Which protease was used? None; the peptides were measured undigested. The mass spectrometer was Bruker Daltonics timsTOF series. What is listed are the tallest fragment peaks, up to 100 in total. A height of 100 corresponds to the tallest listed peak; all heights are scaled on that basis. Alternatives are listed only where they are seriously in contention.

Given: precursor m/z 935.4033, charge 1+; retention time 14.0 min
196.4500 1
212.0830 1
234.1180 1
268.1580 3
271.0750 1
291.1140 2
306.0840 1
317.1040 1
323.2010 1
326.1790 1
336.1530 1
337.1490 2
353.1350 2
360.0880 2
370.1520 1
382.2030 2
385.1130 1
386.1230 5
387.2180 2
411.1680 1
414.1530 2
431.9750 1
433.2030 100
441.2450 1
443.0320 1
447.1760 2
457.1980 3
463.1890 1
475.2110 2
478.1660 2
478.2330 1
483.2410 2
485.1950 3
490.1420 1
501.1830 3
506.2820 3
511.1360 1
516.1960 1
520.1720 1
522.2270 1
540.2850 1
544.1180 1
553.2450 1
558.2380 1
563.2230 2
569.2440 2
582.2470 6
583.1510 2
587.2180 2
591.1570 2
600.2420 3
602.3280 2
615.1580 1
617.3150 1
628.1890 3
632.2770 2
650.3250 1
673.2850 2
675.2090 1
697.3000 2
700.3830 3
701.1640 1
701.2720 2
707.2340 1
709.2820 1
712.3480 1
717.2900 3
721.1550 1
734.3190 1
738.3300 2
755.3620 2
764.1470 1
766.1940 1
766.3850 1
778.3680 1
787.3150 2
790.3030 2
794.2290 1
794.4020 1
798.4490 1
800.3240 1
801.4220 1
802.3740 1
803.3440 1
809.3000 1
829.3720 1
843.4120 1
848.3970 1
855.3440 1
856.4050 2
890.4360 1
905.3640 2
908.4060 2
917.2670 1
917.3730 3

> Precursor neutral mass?
The expression (m/z − 1.00728) × 1 evaluates to 934.396 Da.

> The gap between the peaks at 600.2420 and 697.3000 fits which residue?
Difference 97.0580, in line with proline (P) (residue mass 97.0528).

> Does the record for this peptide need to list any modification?
Negative.

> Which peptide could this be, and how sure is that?
NSDSVPPGY
Estimated probability: 0.98

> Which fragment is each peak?
y3+ at 336.1530 | y4+ at 433.2030 | y7+ at 734.3190 | b3+ at 317.1040 | b6+ at 600.2420 | b7+ at 697.3000 | y8-H2O+ at 803.3440 | b4-H2O+ at 386.1230 | b5-H2O+ at 485.1950 | b6-H2O+ at 582.2470 | precursor-H2O+ at 917.3730

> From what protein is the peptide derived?
E3 ubiquitin-protein ligase MGRN1 (MGRN1, O60291), residues 378 to 386.

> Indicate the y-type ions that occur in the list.
y3, y4 and y7.